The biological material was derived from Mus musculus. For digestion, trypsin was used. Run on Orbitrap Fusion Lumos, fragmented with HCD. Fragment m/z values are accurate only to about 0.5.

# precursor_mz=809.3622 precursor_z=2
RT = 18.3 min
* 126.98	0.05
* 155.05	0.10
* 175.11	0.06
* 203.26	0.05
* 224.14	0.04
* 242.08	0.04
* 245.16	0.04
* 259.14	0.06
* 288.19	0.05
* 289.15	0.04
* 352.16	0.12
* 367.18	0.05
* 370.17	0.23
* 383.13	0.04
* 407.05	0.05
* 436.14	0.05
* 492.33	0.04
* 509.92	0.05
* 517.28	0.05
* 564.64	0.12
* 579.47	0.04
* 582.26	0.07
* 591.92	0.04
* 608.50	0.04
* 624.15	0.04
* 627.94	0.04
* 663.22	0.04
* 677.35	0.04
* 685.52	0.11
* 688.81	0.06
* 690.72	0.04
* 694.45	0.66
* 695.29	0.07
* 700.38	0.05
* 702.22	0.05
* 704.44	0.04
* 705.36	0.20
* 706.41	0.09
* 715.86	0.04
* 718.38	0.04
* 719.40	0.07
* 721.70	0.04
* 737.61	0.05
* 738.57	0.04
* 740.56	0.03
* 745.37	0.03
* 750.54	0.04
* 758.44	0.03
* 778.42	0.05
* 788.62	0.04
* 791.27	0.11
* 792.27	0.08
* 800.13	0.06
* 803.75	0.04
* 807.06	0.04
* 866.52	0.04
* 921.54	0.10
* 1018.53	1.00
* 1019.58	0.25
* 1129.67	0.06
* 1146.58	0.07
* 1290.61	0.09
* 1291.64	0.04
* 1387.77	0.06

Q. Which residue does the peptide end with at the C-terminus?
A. R = arginine.

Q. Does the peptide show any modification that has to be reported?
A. No modification to report.

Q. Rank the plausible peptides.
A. ETPGSQPSEPCSGVSR (99%)

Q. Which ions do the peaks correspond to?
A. 175.11 y1 | 203.26 a2 | 245.16 y2-17 | 367.18 b4-18 | 509.92 y10^2 | 582.26 b6-18 | 685.52 y14-18^2 | 694.45 y14^2 | 705.36 y7 | 706.41 y7 iso1 | 921.54 y9 | 1018.53 y10 | 1019.58 y10 iso1 | 1146.58 y11 | 1290.61 y13 | 1291.64 y13 iso1 | 1387.77 y14

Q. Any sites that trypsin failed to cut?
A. No site was missed.

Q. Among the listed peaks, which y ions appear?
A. y1, y7, y9, y10, y11, y13 and y14.

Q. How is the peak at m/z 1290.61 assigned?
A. m/z 1290.61 = y13; the last 13 residues (GSQPSEPCSGVSR), charge 1+.

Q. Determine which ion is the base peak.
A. Peak m/z 1018.53 -> y10: the last 10 residues (PSEPCSGVSR), charge 1+.